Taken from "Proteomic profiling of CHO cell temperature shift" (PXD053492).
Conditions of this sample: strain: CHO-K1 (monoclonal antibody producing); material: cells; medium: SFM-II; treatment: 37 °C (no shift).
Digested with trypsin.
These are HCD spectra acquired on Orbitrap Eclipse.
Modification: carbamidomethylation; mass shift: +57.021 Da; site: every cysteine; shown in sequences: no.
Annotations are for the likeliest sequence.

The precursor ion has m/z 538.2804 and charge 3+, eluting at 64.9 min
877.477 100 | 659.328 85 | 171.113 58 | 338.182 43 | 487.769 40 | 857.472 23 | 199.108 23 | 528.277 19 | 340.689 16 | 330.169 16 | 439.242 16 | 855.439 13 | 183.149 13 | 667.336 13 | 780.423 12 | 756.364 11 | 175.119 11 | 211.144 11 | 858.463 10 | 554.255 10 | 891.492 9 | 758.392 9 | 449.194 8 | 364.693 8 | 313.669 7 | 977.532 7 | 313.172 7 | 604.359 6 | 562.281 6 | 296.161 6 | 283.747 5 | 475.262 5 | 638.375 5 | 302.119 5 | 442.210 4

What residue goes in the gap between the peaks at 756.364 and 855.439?
The residue matching the gap of 99.075 is valine (V), residue mass 99.068.

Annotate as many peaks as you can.
mz,ion
175.119,y1
449.194,y3
562.281,y4
659.328,y5
330.169,y5++
758.392,y6
857.472,y7
171.113,b2
528.277,b5
313.172,b6++
756.364,b7
855.439,b8
199.108,b4-NH3++
183.149,internal PL-CO
211.144,internal PL
442.210,internal NPMV

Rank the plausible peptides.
{"GIKDNPMVVPLCNR": 0.99}

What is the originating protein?
U6 snRNA-associated Sm-like protein LSm2 (H671_1g2778, A0A061IM03), residues 876 to 889 (not unique: other genes encoding it, 2).